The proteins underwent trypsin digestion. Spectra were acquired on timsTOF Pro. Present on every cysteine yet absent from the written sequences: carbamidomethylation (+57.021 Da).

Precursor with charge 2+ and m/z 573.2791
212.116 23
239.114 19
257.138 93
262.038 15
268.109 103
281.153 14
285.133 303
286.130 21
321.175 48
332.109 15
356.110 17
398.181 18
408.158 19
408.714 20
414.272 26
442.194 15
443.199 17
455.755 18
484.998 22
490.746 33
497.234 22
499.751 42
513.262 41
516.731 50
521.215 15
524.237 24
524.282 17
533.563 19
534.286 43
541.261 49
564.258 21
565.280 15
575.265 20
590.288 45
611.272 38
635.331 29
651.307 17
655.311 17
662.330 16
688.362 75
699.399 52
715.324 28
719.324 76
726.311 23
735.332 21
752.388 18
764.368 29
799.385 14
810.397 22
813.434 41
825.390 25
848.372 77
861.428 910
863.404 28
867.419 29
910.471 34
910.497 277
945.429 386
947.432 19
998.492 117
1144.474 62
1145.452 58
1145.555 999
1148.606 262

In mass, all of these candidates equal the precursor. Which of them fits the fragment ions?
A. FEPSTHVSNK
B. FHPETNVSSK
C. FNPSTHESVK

B, i.e. FHPETNVSSK. Ion matches (b and y): 2 for A, 10 for B and 2 for C.

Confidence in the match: very strong
Fragment annotation: 257.14 (a2), 285.13 (b2), 321.18 (y3), 442.19 (internal PETN), 490.75 (y9-H2O++), 499.75 (y9++), 534.29 (y5), 541.26 (internal PETNV), 635.33 (y6), 726.31 (b6), 764.37 (y7), 825.39 (b7), 861.43 (y8), 998.49 (y9), 1145.56 (precursor)